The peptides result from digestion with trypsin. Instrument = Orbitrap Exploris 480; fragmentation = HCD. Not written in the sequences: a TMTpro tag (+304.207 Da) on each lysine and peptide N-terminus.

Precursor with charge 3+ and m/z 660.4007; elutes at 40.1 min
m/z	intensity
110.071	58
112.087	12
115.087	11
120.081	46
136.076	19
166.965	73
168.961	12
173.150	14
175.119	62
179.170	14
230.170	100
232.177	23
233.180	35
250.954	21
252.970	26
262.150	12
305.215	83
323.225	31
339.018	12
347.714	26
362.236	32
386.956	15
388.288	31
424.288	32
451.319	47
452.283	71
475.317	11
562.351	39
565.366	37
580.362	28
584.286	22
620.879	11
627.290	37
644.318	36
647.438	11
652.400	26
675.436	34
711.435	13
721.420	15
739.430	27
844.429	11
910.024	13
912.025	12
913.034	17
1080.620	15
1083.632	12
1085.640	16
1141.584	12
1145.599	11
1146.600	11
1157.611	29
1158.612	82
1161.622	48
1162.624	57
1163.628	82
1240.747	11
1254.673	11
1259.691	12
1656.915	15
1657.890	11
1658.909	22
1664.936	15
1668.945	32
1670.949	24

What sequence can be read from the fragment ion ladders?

In neutral form, the 3+ precursor at m/z 660.4007 has a mass of 1978.180 Da.

From the C-terminus, the y series, with water plus one proton (19.018) as its origin:
y1 451.319: +432.301 = K(+304.21)
y2 580.362: +129.043 = E
y 1240.747: +660.385 = an unresolved gap
Intact peptide (MH+) less the final y ion: 738.44 = an unresolved gap

b ions, from the N-terminus, starting at a proton (1.007):
b1 452.283: +451.276 = F with the terminal +304.21
b2 565.366: +113.083 = L/I
b3 652.400: +87.034 = S
b4 739.430: +87.030 = S

The steps fix FLSS<gap 660.385>EK, where a mass stands for residues that they leave open. Any L could be I.

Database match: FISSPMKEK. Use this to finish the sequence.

PMK[+304.2071] weighs 660.395, for the gap of 660.385.
Total: 1978.174 Da calculated, 1978.180 Da from the precursor.

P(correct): 0.99
Fragment assignments: 451.319 = y1, 580.362 = y2, 1240.747 = y5, 620.879 = y5^2, 452.283 = b1, 565.366 = b2, 652.400 = b3, 739.430 = b4, 562.351 = y2-H2O, 721.420 = b4-H2O, 424.288 = a1, 711.435 = a4, 120.081 = immonium F, 305.215 = tag ion